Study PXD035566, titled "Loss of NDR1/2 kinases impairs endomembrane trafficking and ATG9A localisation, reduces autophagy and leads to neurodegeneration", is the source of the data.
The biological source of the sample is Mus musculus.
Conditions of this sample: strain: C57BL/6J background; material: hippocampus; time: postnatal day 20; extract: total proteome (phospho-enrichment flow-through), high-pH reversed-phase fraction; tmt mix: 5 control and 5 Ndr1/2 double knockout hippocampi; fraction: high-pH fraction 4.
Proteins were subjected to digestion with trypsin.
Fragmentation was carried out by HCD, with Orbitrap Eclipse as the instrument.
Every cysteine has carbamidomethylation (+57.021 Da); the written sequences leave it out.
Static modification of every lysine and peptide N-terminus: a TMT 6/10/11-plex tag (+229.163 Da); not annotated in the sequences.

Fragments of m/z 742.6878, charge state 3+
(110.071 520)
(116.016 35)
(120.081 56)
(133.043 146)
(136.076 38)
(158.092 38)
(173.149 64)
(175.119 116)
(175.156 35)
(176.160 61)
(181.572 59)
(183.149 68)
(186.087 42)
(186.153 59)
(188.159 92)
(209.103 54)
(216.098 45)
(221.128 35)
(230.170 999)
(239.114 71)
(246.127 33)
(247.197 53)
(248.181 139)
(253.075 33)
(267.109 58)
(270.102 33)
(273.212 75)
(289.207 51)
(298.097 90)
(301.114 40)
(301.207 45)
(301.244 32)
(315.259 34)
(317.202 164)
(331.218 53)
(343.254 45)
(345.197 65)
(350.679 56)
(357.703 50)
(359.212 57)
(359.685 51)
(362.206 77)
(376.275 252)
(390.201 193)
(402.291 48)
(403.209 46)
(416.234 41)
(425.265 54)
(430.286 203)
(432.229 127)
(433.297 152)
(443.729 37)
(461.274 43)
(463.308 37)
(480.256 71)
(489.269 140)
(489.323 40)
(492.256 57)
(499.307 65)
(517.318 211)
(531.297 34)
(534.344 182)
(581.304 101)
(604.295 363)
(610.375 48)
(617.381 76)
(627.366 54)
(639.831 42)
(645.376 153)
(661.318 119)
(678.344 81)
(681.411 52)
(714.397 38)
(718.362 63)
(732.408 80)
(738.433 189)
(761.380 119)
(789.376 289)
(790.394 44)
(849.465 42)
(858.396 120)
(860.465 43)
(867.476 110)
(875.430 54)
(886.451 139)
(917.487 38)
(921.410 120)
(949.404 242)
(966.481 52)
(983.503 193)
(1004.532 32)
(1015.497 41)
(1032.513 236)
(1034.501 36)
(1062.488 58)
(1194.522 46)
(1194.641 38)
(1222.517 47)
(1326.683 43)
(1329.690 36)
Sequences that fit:
1) CVN[+0.9840]GQCICHEGFTGK [almost certain]
Chemical formula: C87[13C]8H150N24[15N]2O29S3
Theoretical neutral mass: 2225.0433 Da
Explained intensity: 50%
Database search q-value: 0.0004
Source protein: Tenascin (Tnc, Q80YX1)
Protein positions: 542-556
Taxon: Mus musculus
Order not fixed by the main ion series: none
Identified fragments: 230.170 [tag ion]; 110.071 [immonium H]; 604.295 [b3]; 789.376 [b5]; 376.275 [y1]; 949.404 [b6]; 517.318 [y3-NH3]; 390.201 [b1]; 738.433 [y5]; 534.344 [y3]; 433.297 [y2]; 133.043 [immonium C(cam)]; 489.269 [b2]; 921.410 [a6]; 761.380 [a5]; 661.318 [b4]; 867.476 [y6]; 362.206 [a1]; 1062.488 [b7]; 120.081 [immonium F]; 681.411 [y4]; 1222.517 [b8]; 1194.522 [a8]; 461.274 [a2]; 849.465 [y6-H2O]; 301.114 [N[+0.9840]GQ internal]; 1034.501 [a7]; 1004.532 [y7]